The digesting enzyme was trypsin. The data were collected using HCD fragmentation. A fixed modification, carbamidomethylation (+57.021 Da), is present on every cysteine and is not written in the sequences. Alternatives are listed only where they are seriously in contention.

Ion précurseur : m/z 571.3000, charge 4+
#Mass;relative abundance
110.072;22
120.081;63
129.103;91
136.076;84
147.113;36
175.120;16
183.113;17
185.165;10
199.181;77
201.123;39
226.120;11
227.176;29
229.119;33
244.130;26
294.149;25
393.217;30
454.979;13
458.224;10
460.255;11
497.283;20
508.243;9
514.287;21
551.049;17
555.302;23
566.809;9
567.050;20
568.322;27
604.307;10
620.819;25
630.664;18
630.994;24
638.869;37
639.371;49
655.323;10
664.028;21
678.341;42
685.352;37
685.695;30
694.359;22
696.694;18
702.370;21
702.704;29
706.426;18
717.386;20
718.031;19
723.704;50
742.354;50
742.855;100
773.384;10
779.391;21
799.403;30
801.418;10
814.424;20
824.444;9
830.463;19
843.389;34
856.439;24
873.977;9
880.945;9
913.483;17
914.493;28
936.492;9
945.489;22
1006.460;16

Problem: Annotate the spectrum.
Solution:
* 147.113 = y1
* 294.149 = y2
* 393.217 = y3
* 508.243 = y4
* 655.323 = y5
* 742.354 = y6
* 843.389 = y7
* 1006.460 = y8
* 678.341 = y11++
* 856.439 = y14++
* 604.307 = y15+++
* 685.352 = y17+++
* 723.704 = y18+++
* 229.119 = b2
* 638.869 = b11++
* 514.287 = b13+++
* 814.424 = b14++
* 945.489 = b16++
* 630.664 = b16+++
* 129.103 = y1-H2O
* 779.391 = y7-CH4SO
* 824.444 = y14-CH4SO++
* 936.492 = b16-H2O++
* 201.123 = a2
* 555.302 = precursor-CH4SO++++
* 567.050 = precursor-NH3++++
* 244.130 = int. DK
* 458.224 = int. DDKV
* 110.072 = immonium H
* 120.081 = immonium F
* 136.076 = immonium Y
* 630.994 = b16+++ iso1
* 639.371 = b11++ iso1

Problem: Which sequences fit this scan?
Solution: LDDKVLDKIVHYTSFDVM[Oxidation]K
Est. probability: 0.99

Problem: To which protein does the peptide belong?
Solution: Sulfotransferase 1C4 (SULT1C4, O75897), residues 222 to 240.

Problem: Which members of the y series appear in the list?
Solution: y1, y2, y3, y4, y5, y6, y7, y8, y11, y14, y15, y17 and y18.